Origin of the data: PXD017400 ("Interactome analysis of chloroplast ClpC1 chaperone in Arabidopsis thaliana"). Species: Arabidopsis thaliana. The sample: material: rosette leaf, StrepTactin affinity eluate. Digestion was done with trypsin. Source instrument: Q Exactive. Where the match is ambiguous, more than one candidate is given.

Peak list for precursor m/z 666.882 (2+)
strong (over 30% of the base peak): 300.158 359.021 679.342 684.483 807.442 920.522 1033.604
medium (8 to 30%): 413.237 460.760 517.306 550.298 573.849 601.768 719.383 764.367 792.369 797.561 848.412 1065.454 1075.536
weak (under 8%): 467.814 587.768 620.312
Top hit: ADILLKEVFER [0.99]
Molecular formula: C61H101N15O18; Calculated mass: 1331.7449 Da; Peptide ends: one end was not made by the enzyme; Stretches of unproven order: A1-D2, V8-R11
Peaks accounted for:
* 550.298 = y4
* 679.342 = y5
* 807.442 = y6
* 920.522 = y7
* 460.760 = y7++
* 1033.604 = y8
* 517.306 = y8++
* 573.849 = y9++
* 300.158 = b3
* 413.237 = b4